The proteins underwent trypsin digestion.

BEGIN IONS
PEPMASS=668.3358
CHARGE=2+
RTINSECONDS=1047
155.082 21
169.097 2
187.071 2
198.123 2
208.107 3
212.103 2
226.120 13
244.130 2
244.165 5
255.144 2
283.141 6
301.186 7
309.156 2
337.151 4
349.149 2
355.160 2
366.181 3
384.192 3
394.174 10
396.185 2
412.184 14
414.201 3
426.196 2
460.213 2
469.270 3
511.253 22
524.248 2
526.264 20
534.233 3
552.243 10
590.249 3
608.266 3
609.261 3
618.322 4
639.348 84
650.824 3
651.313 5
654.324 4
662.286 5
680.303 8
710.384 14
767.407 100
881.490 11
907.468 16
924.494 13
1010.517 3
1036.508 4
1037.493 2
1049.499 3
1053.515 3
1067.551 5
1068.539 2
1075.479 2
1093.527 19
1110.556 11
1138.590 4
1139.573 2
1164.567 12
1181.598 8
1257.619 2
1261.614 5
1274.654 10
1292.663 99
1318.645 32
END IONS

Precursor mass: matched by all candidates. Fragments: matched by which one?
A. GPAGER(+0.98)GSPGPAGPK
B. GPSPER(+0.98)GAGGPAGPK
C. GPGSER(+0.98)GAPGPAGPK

A fits best. Ion types: b and y; matched: 11 for A, 5 for B and 6 for C.

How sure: 90%
Annotated peaks: 767.407 y9 | 155.082 b2 | 1093.527 y12-NH3 | 907.468 y10-NH3 | 412.184 b5 | 710.384 y8 | 226.120 b3 | 924.494 y10 | 1164.567 y13-NH3 | 1110.556 y12 | 394.174 b5-H2O | 552.243 b6-NH3 | 1181.598 y13 | 301.186 y3 | 283.141 b4 | 1261.614 y14-NH3 | 244.165 y2 | 1036.508 y11-NH3 | 609.261 b7-NH3 | 208.107 b3-H2O | 187.071 internal GE | 355.160 internal PAGE | 198.123 a3 | 1075.479 b13-NH3 | 255.144 a4 | 169.097 internal PA